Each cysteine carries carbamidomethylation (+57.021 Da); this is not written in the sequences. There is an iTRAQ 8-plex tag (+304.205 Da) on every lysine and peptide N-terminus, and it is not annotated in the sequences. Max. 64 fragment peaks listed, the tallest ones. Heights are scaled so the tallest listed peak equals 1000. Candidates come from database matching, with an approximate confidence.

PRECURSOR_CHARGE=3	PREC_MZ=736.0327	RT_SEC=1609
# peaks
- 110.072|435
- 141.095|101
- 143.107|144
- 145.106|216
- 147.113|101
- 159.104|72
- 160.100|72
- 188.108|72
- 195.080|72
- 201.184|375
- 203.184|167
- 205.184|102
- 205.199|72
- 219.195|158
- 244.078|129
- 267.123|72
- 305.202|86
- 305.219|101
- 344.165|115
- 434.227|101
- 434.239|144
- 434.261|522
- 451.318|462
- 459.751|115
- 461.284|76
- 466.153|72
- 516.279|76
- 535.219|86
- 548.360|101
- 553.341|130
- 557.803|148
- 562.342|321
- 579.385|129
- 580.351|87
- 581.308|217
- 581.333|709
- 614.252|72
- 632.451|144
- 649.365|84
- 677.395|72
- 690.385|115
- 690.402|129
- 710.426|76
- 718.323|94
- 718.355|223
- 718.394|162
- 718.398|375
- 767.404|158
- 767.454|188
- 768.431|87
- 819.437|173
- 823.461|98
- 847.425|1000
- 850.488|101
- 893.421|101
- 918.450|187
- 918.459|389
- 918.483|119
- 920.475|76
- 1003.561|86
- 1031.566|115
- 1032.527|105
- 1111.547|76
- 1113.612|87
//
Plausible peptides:
1) EFHEAITCM(ox)GMQK | 99%
Mods: oxidation on M9
Precursor error: -3.6 ppm
Intensity explained: 51%
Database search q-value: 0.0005
Precursor neutral mass: 2205.076 Da
Fragment annotation: b4 847.425; b2 581.333; b1 434.261; y1 451.318; imm. H 110.072; b5 918.459; y2-NH3 562.342; y4 767.454; a4 819.437; b3 718.394; b7-H2O++ 557.803; a2 553.341; y2 579.385; a3 690.385; b6 1031.566; cleaved tag 305.219; y5-CH4SO 850.488; a6 1003.561; b6++ 516.279; y3 710.426; TCM(ox)G internal 466.153

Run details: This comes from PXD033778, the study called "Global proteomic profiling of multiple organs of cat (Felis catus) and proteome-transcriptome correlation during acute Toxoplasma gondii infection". Sample source (organism): Felis catus. Experimental condition: time: 7 days post-infection. Digest: trypsin. Instrument: TripleTOF 5600.